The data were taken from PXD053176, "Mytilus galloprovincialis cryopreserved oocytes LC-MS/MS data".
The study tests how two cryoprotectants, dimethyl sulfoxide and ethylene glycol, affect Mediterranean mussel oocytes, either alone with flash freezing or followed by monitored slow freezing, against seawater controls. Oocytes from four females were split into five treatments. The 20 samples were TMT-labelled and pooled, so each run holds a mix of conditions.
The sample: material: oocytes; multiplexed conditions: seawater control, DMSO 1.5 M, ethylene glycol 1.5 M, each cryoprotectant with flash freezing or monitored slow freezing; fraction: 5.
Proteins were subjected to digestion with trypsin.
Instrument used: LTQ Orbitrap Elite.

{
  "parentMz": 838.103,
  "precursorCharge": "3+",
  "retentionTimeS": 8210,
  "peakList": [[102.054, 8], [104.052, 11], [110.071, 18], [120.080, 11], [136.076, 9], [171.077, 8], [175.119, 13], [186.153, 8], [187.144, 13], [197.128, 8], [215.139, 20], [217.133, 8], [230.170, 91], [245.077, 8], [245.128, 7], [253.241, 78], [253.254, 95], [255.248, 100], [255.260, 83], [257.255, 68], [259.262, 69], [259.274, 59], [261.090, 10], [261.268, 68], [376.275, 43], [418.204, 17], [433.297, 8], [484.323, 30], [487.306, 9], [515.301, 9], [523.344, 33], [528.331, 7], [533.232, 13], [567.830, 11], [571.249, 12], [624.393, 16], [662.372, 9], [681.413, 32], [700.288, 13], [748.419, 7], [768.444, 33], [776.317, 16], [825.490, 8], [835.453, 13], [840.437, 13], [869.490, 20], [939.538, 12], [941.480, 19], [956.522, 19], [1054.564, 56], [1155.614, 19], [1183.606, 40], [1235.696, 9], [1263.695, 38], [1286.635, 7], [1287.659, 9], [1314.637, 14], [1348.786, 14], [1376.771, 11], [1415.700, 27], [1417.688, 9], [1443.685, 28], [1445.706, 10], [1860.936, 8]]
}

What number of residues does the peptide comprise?
Number of residues: 20.

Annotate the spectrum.
102.054 is imm(E); 104.052 is imm(M); 120.080 is imm(F); 187.144 is a2; 197.128 is b2-H2O; 215.139 is b2; 230.170 is intact tag; 376.275 is y1; 484.323 is b4; 523.344 is y2; 571.249 is int. PPFND; 624.393 is y3; 681.413 is y4; 700.288 is int. PPFNDE; 768.444 is y5; 825.490 is b7; 869.490 is y6; 939.538 is b8; 956.522 is y7; 1054.564 is b9; 1155.614 is a10; 1183.606 is b10; 1314.637 is b11; 1415.700 is a12; 1443.685 is b12

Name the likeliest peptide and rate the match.
1. ITIRPPFNDEMELSTSGTFK(tmt), 99%

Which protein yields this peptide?
VWFD domain-containing protein (MGAL_10B075027, A0A8B6DL53), residues 72 to 91.

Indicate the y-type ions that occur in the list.
y1, y2, y3, y4, y5, y6 and y7.